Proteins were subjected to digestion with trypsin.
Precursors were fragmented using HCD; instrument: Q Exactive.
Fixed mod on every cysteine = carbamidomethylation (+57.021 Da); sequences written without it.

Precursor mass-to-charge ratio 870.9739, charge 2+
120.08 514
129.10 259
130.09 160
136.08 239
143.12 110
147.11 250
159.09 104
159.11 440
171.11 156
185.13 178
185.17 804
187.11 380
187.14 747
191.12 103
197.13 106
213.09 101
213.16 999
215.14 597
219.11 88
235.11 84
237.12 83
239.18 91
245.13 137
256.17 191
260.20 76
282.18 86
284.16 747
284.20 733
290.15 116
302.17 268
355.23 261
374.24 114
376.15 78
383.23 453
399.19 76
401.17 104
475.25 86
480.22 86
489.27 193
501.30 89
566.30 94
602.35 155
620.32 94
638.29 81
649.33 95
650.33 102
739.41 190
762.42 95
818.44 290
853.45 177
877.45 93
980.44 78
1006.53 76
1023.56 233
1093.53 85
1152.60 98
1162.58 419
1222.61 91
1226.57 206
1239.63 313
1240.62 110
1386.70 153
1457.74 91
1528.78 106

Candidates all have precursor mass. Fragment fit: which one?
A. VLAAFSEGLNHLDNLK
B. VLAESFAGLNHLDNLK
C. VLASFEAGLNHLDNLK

Option A. The b and y ion matches total 17 for A, 12 for B and 12 for C.

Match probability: 90%
Matched peaks: 120.08: Imm-F | 129.10: y1-H2O | 130.09: y1-NH3 | 143.12: internal-GL-CO | 147.11: y1 | 171.11: internal-GL | 185.13: internal-LA | 185.17: a2 | 191.12: internal-AF-CO | 213.16: b2 | 219.11: internal-AF | 235.11: internal-FS | 256.17: internal-LAA | 260.20: y2 | 284.20: b3 | 290.15: internal-AAF | 355.23: b4 | 374.24: y3 | 480.22: internal-NHLD | 489.27: y4 | 602.35: y5 | 620.32: y11 2+ | 739.41: y6 | 853.45: y7 | 1006.53: y9-NH3 | 1023.56: y9 | 1152.60: y10 | 1222.61: y11-NH3 | 1239.63: y11 | 1386.70: y12 | 1457.74: y13 | 1528.78: y14